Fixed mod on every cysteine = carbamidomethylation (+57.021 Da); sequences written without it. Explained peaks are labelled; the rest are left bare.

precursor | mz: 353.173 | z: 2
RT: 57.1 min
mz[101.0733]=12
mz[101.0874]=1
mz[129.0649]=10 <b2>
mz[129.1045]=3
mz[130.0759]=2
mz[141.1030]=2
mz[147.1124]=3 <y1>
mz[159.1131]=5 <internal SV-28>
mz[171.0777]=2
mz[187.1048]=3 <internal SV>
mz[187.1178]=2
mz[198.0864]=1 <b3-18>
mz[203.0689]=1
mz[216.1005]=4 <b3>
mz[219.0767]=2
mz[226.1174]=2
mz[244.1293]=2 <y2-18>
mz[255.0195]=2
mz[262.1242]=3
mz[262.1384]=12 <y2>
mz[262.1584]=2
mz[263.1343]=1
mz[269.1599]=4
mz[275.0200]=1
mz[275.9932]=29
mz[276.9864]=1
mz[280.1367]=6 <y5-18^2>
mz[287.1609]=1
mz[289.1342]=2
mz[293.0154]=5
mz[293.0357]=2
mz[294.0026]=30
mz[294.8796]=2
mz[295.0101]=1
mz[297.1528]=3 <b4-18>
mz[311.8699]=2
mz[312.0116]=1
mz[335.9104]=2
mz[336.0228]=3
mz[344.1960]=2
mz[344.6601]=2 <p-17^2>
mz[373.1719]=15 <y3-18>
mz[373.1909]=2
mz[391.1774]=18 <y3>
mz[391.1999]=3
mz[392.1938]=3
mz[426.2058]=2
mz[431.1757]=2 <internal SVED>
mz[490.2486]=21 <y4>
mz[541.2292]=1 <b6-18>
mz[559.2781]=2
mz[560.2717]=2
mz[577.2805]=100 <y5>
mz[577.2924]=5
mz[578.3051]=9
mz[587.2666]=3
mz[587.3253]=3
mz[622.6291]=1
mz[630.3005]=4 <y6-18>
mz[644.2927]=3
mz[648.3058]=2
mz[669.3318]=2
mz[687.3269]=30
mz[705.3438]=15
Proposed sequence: GASVEDK (prob. 0.99)
Calculated mass: 704.3341 Da
Bond coverage: 5 of 6
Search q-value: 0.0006

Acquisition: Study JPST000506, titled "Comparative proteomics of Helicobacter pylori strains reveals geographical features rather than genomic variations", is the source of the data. Recorded for this sample: organism: Helicobacter pylori. Enzyme: trypsin.